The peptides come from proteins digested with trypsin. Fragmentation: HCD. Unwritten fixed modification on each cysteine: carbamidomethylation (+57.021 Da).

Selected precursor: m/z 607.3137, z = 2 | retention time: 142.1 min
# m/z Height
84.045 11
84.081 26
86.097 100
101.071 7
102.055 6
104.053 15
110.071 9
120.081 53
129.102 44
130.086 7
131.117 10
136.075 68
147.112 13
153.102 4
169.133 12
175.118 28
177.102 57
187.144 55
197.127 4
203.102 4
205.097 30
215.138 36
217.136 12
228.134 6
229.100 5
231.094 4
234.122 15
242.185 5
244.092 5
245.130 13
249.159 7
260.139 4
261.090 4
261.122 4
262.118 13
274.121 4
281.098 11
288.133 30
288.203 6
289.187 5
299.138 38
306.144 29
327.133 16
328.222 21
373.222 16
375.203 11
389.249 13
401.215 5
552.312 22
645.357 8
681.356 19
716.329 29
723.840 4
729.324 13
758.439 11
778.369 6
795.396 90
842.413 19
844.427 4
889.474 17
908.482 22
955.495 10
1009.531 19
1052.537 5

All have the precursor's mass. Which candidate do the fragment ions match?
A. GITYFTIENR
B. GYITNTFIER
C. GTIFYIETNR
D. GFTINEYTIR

Which one? D, GFTINEYTIR. Matching b and y ions: 1 for A, 1 for B, 2 for C and 10 for D.

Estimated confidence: firm
Interpreted peaks:
* 86.097 = Imm-L/I
* 795.396 = y6
* 136.075 = Imm-Y
* 177.102 = a2
* 187.144 = internal TI-CO
* 120.081 = Imm-F
* 215.138 = internal TI
* 288.133 = b3-H2O
* 205.097 = b2
* 306.144 = b3
* 175.118 = y1
* 552.312 = y4
* 908.482 = y7
* 681.356 = y5
* 1009.531 = y8
* 389.249 = y3
* 84.045 = Imm-E-H2O
* 778.369 = y6-NH3
* 288.203 = y2
* 102.055 = Imm-E
* 228.134 = internal IN
* 401.215 = b4-H2O
* 244.092 = internal NE
* 197.127 = internal TI-H2O
Apparently also in the isolation window: YYMLNIEAAK, 2+, precursor 608.31. Ions: y1 147.112, y3 289.187, b2 327.133, y6 645.357, y7 758.439, y8 889.474, y9 1052.537